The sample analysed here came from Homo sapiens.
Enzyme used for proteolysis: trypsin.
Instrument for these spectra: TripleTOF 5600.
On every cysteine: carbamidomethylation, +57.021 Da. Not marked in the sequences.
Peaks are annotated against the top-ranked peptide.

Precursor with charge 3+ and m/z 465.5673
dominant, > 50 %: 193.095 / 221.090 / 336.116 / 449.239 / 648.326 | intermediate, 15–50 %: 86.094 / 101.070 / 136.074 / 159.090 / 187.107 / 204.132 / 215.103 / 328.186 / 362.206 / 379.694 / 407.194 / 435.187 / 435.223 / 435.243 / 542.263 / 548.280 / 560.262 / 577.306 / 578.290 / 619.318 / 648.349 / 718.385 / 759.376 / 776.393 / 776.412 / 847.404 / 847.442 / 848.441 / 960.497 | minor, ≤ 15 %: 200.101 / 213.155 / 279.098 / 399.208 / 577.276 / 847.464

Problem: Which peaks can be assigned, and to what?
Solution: 204.13 -> y2 +GK, 362.21 -> y4 +GT, 449.24 -> y5 +S, 648.33 -> y7 +AQ, 776.39 -> y8 +Q, 847.44 -> y9 +A, 960.50 -> y10 +I, 221.09 -> b2 +GY, 336.12 -> b3 +D, 435.19 -> b4 +V, 548.28 -> b5 +I, 619.32 -> b6 +A, 187.11 -> y2-NH3, 560.26 -> y6-NH3, 759.38 -> y8-NH3, 379.69 -> y8-H2O^2+, 193.10 -> a2, 407.19 -> a4, 215.10 -> int(DV), 279.10 -> int(YD), 328.19 -> int(DVI), 86.09 -> imm. L/I, 101.07 -> imm. Q, 136.07 -> imm. Y

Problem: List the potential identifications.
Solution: GYDVIAQAQSGTGK
Posterior probability: 99%